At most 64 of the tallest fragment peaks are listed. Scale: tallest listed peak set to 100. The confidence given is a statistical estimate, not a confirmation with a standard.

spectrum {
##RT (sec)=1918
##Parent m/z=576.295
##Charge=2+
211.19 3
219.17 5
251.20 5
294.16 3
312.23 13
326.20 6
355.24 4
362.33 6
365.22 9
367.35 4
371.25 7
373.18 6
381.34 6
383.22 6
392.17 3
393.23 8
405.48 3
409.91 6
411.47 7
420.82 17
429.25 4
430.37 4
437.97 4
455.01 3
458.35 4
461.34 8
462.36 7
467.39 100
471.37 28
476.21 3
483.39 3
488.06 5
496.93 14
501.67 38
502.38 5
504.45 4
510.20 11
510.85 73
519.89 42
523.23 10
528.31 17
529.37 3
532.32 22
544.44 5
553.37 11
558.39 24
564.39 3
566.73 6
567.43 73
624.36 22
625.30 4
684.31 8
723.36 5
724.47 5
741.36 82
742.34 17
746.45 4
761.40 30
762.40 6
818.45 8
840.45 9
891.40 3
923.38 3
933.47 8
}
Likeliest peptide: (pyro)-QVTVGRHGDSL
How sure: very strong, 99%
Mods: cyclisation to pyroglutamate on the N-terminus | Chemical formula: C48H78N16O17 | Calculated monoisotopic mass: 1150.5731 Da | Explained intensity: 65% | Protein match: Keratin, type II cytoskeletal 2 epidermal (KRT2, P35908) | Taxon: Homo sapiens | Precursor neutral mass: 1150.575 Da
Peak assignments: 219.17: y2 | 528.31: y5 | 684.31: y6 | 741.36: y7 | 840.45: y8 | 420.82: y8^2 | 471.37: y9^2 | 211.19: b2 | 312.23: b3 | 624.36: b6 | 761.40: b7 | 818.45: b8 | 933.47: b9 | 467.39: b9^2 | 510.85: b10^2 | 373.18: y4-H2O | 510.20: y5-H2O | 723.36: y7-H2O | 294.16: b3-H2O | 393.23: b4-H2O | 383.22: a4 | 567.43: parent-H2O^2 | 529.37: y5+i | 625.30: b6+i | 742.34: y7+i | 762.40: b7+i

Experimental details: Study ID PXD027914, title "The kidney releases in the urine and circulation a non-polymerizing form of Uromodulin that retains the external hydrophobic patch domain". The biological source of the sample is Homo sapiens. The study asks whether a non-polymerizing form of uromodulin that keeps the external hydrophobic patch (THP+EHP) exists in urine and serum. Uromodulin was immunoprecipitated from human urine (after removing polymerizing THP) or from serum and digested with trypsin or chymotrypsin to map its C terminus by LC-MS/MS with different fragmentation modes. Sample details: method: Orbitrap Fusion Lumos, chymotrypsin digest, CID. Enzyme used for proteolysis: chymotrypsin. These are CID spectra. Fragments were measured at unit resolution, so match them within 0.5 m/z.